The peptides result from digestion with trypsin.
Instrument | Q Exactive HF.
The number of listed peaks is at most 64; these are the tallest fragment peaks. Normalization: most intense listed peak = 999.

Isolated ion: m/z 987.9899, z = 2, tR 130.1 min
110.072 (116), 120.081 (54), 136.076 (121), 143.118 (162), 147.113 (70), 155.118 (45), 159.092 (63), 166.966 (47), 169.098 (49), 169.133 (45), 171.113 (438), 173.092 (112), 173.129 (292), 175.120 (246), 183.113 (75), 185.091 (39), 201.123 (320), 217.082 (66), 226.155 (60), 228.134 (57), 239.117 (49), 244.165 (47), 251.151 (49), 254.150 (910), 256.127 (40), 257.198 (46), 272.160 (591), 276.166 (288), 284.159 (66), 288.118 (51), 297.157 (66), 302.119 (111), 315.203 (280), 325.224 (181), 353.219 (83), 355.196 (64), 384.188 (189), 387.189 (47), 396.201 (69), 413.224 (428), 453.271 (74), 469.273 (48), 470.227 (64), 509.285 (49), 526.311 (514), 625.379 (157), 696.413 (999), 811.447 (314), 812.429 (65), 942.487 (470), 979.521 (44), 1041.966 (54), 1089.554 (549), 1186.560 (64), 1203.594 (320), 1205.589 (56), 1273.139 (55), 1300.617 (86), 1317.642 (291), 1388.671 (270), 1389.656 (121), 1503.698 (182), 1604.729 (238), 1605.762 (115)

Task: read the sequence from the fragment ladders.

With m/z 987.9899 and charge 2+, the precursor has a neutral mass of 1973.965 Da.

y ladder (C-terminus first), start = water + proton (19.018):
y1 175.120: +156.102 = R
y2 276.166: +101.046 = T
y3 413.224: +137.058 = H
y4 526.311: +113.087 = L/I
y5 625.379: +99.068 = V
y6 696.413: +71.034 = A
y7 811.447: +115.034 = D
y8 942.487: +131.040 = M
y9 1089.554: +147.067 = F
y10 1203.594: +114.040 = N
y11 1317.642: +114.048 = N
y12 1388.671: +71.029 = A
y13 1503.698: +115.027 = D
y14 1604.729: +101.031 = T
Last y ion to whole peptide (MH+): 370.24 = an unassigned stretch

b series (read from the N-terminus; start 1.007, a proton):
b2 171.113: +170.106 = a gap that could be A + V, or G + L/I
b3 272.160: +101.047 = T

The complement of y 1604.729 lies 99.09 from b 272.160: V

That gives [170.106 Da]TVTDANNFMDAVLHTR; these steps do not settle the rest. Leu and Ile weigh the same, so both are written L.

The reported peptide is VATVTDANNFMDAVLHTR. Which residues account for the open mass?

The gap of 170.106 is VA, calculated 170.106.
Calculated mass 1973.963 Da; observed 1973.965 Da.

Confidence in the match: 99%
Ion assignments: 175.12 y1; 276.17 y2; 413.22 y3; 526.31 y4; 625.38 y5; 696.41 y6; 811.45 y7; 942.49 y8; 1089.55 y9; 1203.59 y10; 1317.64 y11; 1388.67 y12; 1503.70 y13; 1604.73 y14; 171.11 b2; 272.16 b3; 396.20 y3-NH3; 509.29 y4-NH3; 1186.56 y10-NH3; 1300.62 y11-NH3; 254.15 b3-H2O; 353.22 b4-H2O; 143.12 a2; 244.17 a3; 173.09 internal AT; 173.13 internal TV-CO; 183.11 internal TV-H2O; 201.12 internal TV; 217.08 internal TD; 251.15 internal LH; 288.12 internal TDA; 387.19 internal VTDA; 110.07 H immonium; 120.08 F immonium